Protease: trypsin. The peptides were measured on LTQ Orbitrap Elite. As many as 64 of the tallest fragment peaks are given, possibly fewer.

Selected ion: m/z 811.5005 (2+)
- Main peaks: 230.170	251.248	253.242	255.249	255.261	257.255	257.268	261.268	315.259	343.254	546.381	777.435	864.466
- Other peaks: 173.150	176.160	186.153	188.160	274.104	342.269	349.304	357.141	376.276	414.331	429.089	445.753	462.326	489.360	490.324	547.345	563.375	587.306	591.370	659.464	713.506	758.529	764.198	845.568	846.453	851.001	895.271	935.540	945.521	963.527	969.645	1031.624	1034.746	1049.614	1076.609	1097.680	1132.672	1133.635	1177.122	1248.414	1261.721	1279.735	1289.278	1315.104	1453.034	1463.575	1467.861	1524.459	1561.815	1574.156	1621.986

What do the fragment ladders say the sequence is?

With a charge of 2+, the precursor at m/z 811.5005 amounts to 1620.986 Da as a neutral molecule.

y series, C-terminal end first, starting from the mass of water plus a proton (19.018):
y1 376.276: +357.258 = K(+229.16)
y2 489.360: +113.084 = L/I
y3 546.381: +57.021 = G
y4 659.464: +113.083 = L/I
y5 758.529: +99.065 = V
y6 845.568: +87.039 = S
y8 1031.624: +186.056 = a gap that fits A + D, or E + G (order open)
y9 1132.672: +101.048 = T
y10 1279.735: +147.063 = F
End of the y ladder to MH+: 342.26 = L/I with the terminal +229.16

Starting from a proton (1.007), the b series reads from the N-terminus:
b1 343.254: +342.247 = L/I with the terminal +229.16
b2 490.324: +147.070 = F
b3 591.370: +101.046 = T
b(n) 777.435: +186.065 = a gap that fits W, or A + D, or E + G (order open)
b(n) 864.466: +87.031 = S
b(n) 963.527: +99.061 = V
b(n) 1076.609: +113.082 = L/I
b(n) 1133.635: +57.026 = G
From the end of the b ladder to the whole peptide (MH+, less water): 470.35 = a gap that fits K(+229.16) + L/I (order open)

That gives (+229.16)-LFT[186.065 Da]SVLGLK(+229.16); these steps do not settle the rest. Read L as L or I.

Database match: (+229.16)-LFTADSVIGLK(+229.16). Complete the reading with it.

186.065 Da is AD, whose residues add up to 186.064.
Peptide mass: 1620.986 Da (calculated).

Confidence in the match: 0.99
What each peak is: 230.170: tag ion | 274.104: int. ADS | 315.259: a1 | 343.254: b1 | 376.276: y1 | 462.326: a2 | 489.360: y2 | 490.324: b2 | 546.381: y3 | 563.375: a3 | 591.370: b3 | 659.464: y4 | 758.529: y5 | 777.435: b5 | 845.568: y6 | 846.453: b6-18 | 864.466: b6 | 935.540: a7 | 945.521: b7-18 | 963.527: b7 | 1031.624: y8 | 1076.609: b8 | 1132.672: y9 | 1133.635: b9 | 1261.721: y10-18 | 1279.735: y10 | 1621.986: precursor